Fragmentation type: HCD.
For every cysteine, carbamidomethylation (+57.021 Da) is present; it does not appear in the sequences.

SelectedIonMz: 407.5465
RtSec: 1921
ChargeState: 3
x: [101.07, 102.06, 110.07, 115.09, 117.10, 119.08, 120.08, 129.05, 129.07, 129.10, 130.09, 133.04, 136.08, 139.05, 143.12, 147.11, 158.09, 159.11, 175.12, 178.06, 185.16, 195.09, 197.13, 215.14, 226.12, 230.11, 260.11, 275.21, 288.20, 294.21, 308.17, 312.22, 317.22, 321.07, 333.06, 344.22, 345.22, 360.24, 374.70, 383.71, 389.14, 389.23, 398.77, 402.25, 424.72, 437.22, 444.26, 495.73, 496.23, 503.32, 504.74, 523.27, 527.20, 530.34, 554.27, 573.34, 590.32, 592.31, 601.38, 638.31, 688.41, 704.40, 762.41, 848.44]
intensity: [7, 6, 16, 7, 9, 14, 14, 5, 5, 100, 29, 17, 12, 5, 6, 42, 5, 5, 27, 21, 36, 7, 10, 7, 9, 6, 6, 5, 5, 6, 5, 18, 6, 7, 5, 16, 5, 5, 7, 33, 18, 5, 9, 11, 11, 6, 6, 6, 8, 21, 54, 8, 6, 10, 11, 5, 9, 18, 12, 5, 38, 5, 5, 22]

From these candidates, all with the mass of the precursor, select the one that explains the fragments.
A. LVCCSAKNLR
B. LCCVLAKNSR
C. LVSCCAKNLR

A, namely LVCCSAKNLR.

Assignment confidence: 0.99
Peak annotations: 133.04 imm. C(cam), 158.09 y1-NH3, 175.12 y1, 185.16 a2, 288.20 y2, 402.25 y3, 424.72 y7 2+, 495.73 y8-H2O 2+, 496.23 y8-NH3 2+, 504.74 y8 2+, 530.34 y4, 554.27 y9 2+, 601.38 y5, 688.41 y6, 848.44 y7